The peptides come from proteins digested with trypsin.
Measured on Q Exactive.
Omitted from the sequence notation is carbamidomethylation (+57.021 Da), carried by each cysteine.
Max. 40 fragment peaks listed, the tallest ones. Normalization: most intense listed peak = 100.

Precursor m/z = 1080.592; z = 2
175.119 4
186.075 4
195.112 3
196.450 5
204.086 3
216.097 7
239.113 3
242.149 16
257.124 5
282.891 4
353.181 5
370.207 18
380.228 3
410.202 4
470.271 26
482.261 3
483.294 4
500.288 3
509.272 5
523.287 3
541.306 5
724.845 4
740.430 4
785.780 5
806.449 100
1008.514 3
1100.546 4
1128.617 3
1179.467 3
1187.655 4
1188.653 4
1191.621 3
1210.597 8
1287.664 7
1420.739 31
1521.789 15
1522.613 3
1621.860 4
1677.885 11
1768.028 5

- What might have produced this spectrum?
  * LQQLGVTPITTSDPPAAPPTR, probability 90%

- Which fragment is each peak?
  y1 175.119
internal PP 195.112
b2 242.149
internal QQ 257.124
b3-17 353.181
b3 370.207
y4 470.271
b4 483.294
b5-17 523.287
y5 541.306
b7 740.430
y8 806.449
y10 1008.514
y12 1210.597
y14 1420.739
y15 1521.789
y17 1677.885

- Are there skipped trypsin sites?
  It has none.